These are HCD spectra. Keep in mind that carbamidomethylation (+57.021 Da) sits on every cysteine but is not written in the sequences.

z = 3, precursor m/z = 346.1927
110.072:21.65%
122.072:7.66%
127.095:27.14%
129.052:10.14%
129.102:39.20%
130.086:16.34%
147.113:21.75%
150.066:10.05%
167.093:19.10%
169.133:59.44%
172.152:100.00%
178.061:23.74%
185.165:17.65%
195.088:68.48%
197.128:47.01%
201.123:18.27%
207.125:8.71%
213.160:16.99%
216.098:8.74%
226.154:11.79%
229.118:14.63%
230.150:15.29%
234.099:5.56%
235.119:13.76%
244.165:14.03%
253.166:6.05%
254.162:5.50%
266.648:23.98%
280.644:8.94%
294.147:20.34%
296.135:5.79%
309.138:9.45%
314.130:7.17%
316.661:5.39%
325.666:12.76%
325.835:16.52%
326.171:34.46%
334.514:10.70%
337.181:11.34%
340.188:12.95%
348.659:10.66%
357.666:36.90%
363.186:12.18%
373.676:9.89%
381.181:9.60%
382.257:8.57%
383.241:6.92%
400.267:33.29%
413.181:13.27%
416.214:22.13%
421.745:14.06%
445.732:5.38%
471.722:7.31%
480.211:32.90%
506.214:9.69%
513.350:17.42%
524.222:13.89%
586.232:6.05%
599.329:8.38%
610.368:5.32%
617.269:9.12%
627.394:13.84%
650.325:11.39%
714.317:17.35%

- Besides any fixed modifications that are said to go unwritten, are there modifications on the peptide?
  None to report.

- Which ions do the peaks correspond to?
  147.11 [y(1)], 244.17 [y(2)], 400.27 [y(3)], 513.35 [y(4)], 627.39 [y(5)], 421.75 [y(7)++], 195.09 [b(2)], 296.14 [b(3)], 524.22 [b(5)], 445.73 [b(8)++], 129.10 [y(1)-H2O], 130.09 [y(1)-NH3], 226.15 [y(2)-H2O], 382.26 [y(3)-H2O], 383.24 [y(3)-NH3], 610.37 [y(5)-NH3], 506.21 [b(5)-H2O], 167.09 [a(2)], 340.19 [precursor-H2O+++], 110.07 [immonium H]

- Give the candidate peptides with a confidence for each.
  GHTNNLRPK [99%]